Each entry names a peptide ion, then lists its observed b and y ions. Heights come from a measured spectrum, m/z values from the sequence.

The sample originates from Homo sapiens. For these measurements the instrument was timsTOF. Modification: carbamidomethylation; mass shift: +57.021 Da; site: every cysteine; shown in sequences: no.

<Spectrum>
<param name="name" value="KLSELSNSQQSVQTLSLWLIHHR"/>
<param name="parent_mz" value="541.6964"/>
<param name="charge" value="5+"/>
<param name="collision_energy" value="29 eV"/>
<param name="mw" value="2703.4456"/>
<mz>312.178 338.206 430.230 449.237 458.261 531.304 562.321 571.345 587.846 601.804 638.370 651.338 658.377 675.405 751.933 772.420 795.449 859.452 859.478 861.484 987.511 1061.600 1174.684</mz>
<h>0.600 0.533 0.460 0.493 0.247 0.740 0.527 0.433 0.933 0.127 1.000 0.633 0.267 0.060 0.540 0.713 0.560 0.540 0.333 0.320 0.540 0.547 0.180</h>
<ann>"y2" "y5++" "b8++" "y3" "b4" "y8++" "y4" "b5" "y9++" "b11++" "y10++" "b12++" "b6" "y5" "y12++" "b7" "y13++" "b8" "y14++" "y6" "b9" "y8" "y9"</ann>
</Spectrum>

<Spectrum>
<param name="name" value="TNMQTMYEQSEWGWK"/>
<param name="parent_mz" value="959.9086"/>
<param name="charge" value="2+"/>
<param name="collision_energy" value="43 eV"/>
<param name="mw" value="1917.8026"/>
<mz>347.138 390.214 475.197 576.245 576.293 705.336 707.285 792.367 920.426 999.391 1049.469 1212.532</mz>
<h>0.567 0.740 0.386 0.472 0.536 0.725 1.000 0.984 0.402 0.417 0.496 0.488</h>
<ann>"b3" "y3" "b4" "b5" "y4" "y5" "b6" "y6" "y7" "b8" "y8" "y9"</ann>
</Spectrum>

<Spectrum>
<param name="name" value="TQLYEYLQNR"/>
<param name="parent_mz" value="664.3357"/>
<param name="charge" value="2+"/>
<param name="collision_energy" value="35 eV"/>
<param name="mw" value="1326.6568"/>
<mz>230.114 289.162 343.198 417.220 506.261 530.305 635.304 693.368 798.367 822.410 911.451 985.474 1098.558</mz>
<h>0.275 0.220 0.332 0.452 0.211 0.533 0.115 1.000 0.095 0.907 0.053 0.674 0.423</h>
<ann>"b2" "y2" "b3" "y3" "b4" "y4" "b5" "y5" "b6" "y6" "b7" "y7" "y8"</ann>
</Spectrum>

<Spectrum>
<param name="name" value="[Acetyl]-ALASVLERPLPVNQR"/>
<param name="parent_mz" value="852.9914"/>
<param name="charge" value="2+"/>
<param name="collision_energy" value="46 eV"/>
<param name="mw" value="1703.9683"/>
<mz>385.208 597.361 613.342 726.426 823.478 1092.641 1221.706</mz>
<h>0.436 0.161 0.524 0.524 1.000 0.943 0.524</h>
<ann>"b4" "b6" "y5" "y6" "y7" "b10" "y10"</ann>
</Spectrum>

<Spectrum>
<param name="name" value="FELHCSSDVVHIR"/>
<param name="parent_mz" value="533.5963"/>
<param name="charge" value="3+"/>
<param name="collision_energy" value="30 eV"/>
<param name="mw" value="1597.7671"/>
<mz>288.203 425.262 488.695 524.330 527.261 605.293 623.399 661.835 687.292 726.357 738.426 825.458 912.490 976.383 1072.520 1075.451</mz>
<h>0.332 1.000 0.206 0.273 0.265 0.241 0.237 0.229 0.217 0.328 0.636 0.265 0.237 0.372 0.182 0.091</h>
<ann>"y2" "y3" "b8++" "y4" "b4" "y10++" "y5" "y11++" "b5" "y12++" "y6" "y7" "y8" "b8" "y9" "b9"</ann>
</Spectrum>

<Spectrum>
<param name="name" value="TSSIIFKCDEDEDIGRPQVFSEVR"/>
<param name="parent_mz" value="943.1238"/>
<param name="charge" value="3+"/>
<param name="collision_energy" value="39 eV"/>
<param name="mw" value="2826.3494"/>
<mz>502.287 644.362 701.875 961.510 1090.008 1163.542 1220.084 1276.626 1277.592</mz>
<h>0.565 0.899 0.465 0.717 0.495 0.626 1.000 0.202 0.889</h>
<ann>"b5" "y11++" "y12++" "y8" "y18++" "y19++" "y20++" "y21++" "b22++"</ann>
</Spectrum>